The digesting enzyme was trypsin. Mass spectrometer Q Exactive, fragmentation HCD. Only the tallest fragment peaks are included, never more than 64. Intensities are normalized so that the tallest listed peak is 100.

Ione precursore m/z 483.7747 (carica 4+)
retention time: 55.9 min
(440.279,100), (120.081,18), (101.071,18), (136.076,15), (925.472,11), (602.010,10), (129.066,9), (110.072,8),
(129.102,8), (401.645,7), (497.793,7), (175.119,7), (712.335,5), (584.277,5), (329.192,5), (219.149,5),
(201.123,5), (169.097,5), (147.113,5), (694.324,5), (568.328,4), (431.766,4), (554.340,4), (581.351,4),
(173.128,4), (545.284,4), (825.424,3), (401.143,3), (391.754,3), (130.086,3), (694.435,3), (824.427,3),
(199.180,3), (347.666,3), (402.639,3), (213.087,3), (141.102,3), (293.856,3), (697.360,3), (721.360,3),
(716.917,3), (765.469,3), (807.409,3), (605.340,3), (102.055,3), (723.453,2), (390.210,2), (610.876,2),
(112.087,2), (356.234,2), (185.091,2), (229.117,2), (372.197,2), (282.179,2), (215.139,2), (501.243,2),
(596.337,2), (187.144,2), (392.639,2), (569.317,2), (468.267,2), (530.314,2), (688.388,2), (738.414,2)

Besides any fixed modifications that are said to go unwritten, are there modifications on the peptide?
No, none to report.

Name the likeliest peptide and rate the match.
GATNRPDIIDPAILRPGR
Reliability: very strong, 99%

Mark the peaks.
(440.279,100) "y8++", (120.081,18) "?", (101.071,18) "a2", (136.076,15) "?", (925.472,11) "?", (602.010,10) "y16+++", (129.066,9) "b2", (110.072,8) "?",
(129.102,8) "?", (401.645,7) "?", (497.793,7) "y9++", (175.119,7) "y1", (712.335,5) "b7", (584.277,5) "?", (329.192,5) "y3", (219.149,5) "?",
(201.123,5) "internal-DI-CO", (169.097,5) "internal-PA", (147.113,5) "?", (694.324,5) "b7-H2O", (568.328,4) "y15+++", (431.766,4) "y8-NH3++", (554.340,4) "y10++", (581.351,4) "y5-NH3",
(173.128,4) "?", (545.284,4) "?", (825.424,3) "b8", (401.143,3) "?", (391.754,3) "y7++", (130.086,3) "?", (694.435,3) "y6-NH3", (824.427,3) "?",
(199.180,3) "?", (347.666,3) "b7-H2O++", (402.639,3) "?", (213.087,3) "internal-PD", (141.102,3) "internal-PA-CO", (293.856,3) "y8+++", (697.360,3) "?", (721.360,3) "?",
(716.917,3) "y13++", (765.469,3) "y7-NH3", (807.409,3) "b8-H2O", (605.340,3) "?", (102.055,3) "?", (723.453,2) "?", (390.210,2) "?", (610.876,2) "y11++",
(112.087,2) "R-NH3 immonium", (356.234,2) "y6++", (185.091,2) "internal-PD-CO", (229.117,2) "internal-DI", (372.197,2) "internal-TNR", (282.179,2) "internal-PAI", (215.139,2) "?", (501.243,2) "?",
(596.337,2) "?", (187.144,2) "?", (392.639,2) "?", (569.317,2) "?", (468.267,2) "y4-NH3", (530.314,2) "y14+++", (688.388,2) "?", (738.414,2) "?"

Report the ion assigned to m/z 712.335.
The m/z 712.335 peak is b7, meaning the first 7 residues (GATNRPD), charge 1+.

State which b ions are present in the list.
b2, b7 and b8.

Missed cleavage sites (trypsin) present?
No missed cleavages.

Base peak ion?
m/z 440.279 is identified as y8++, representing the last 8 residues (PAILRPGR), charge 2+.